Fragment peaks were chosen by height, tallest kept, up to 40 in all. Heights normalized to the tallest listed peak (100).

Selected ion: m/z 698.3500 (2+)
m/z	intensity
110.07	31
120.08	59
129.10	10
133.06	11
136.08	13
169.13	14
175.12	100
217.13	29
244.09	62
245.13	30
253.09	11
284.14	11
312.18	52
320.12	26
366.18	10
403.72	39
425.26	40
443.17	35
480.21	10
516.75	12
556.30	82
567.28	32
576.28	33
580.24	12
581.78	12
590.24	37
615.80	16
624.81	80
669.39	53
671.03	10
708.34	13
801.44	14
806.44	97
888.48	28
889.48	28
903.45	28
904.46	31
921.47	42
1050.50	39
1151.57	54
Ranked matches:
- FPTEDHLMIHR, probability 90%
Monoisotopic mass: 1394.6765 Da | Error: +6.4 ppm | Intensity explained: 80% | Backbone bonds with an ion: 10 of 10 | From protein: Cyclic AMP-responsive element-binding protein 5 (CREB5, Q02930) | Position in protein: 27-37 | Organism: Homo sapiens | Neutral mass: 1394.685 Da
Matched peaks: y1+ 175.12, y2+ 312.18, y3+ 425.26, y4+ 556.30, y5+ 669.39, y6+ 806.44, y6++ 403.72, y7+ 921.47, y8+ 1050.50, y9+ 1151.57, y9++ 576.28, y10++ 624.81, b2+ 245.13, b5+ 590.24, y7-H2O+ 903.45, y8-H2O++ 516.75, y9-H2O++ 567.28, y10-H2O++ 615.80, a2+ 217.13, int(DH) 253.09, int(DHL) 366.18, int(PTED) 443.17, H immonium 110.07, F immonium 120.08, y7-H2O+ M+1 904.46

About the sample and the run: The analysed material came from Homo sapiens. The proteins underwent trypsin digestion. Note that fragmentation was by HCD.